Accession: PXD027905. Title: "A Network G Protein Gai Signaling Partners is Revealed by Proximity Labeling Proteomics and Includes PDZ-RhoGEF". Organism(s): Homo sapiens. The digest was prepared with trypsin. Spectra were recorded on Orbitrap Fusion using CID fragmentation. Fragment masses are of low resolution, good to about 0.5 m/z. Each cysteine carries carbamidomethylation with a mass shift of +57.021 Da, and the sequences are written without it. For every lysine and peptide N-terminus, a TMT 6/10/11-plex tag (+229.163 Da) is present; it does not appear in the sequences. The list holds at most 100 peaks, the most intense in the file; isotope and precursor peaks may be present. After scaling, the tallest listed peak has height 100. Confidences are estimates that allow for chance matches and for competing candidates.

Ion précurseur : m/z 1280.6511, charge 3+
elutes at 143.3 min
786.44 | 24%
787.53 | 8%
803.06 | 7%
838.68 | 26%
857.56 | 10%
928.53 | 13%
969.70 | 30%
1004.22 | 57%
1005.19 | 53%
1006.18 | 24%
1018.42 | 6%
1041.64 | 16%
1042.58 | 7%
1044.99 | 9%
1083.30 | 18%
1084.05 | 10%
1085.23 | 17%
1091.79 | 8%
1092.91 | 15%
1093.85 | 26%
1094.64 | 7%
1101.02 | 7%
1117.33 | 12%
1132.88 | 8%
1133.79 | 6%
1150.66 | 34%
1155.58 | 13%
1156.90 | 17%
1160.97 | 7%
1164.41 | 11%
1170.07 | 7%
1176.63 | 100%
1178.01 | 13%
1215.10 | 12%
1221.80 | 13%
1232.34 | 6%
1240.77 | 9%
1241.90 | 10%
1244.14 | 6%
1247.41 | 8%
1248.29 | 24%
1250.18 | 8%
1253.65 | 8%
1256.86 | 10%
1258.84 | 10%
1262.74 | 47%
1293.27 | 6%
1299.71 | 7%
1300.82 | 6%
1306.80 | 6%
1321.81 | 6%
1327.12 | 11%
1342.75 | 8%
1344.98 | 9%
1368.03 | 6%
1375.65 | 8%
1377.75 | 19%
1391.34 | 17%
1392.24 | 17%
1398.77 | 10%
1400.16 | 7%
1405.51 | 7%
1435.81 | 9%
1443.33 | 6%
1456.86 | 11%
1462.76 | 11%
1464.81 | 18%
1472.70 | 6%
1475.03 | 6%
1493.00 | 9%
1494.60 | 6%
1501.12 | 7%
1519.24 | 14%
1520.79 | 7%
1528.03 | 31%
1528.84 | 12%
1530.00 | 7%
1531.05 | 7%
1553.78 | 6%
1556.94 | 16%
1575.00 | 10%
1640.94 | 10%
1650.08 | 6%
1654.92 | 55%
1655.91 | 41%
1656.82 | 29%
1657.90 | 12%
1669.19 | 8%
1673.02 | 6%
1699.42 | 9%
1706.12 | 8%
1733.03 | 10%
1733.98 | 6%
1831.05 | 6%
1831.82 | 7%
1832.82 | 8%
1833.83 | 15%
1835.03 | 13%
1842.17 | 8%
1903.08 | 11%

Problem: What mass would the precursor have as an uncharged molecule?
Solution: Neutral mass = 3 × (m/z − 1.00728) = 3838.931 Da.

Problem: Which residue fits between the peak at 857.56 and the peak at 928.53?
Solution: Taking the difference yields 70.97, in agreement with alanine (A), residue mass 71.04.

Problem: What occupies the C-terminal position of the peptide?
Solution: Lysine, written K.

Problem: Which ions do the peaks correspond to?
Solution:
y7	1377.75
y9 2+	803.06
y10 2+	838.68
y12 2+	969.70
y14 2+	1091.79
y16 2+	1221.80
y19 2+	1400.16
y20 2+	1456.86
y22 2+	1528.03
b5	786.44
b6	857.56
b7	928.53
b8	1041.64
b10	1299.71
b11	1398.77
b26 2+	1733.03
y19-H2O 2+	1391.34
b17 2+ or y14-NH3 2+	1083.30
b5 13C	787.53
b8 13C	1042.58
b10 13C	1300.82

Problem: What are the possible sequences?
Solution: SLLQDAAIEEVEMEDFDANIEEQKEEK (prob. 99%)

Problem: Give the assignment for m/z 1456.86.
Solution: m/z 1456.86 is y20 2+: the last 20 residues (IEEVEMEDFDANIEEQKEEK), charge 2+.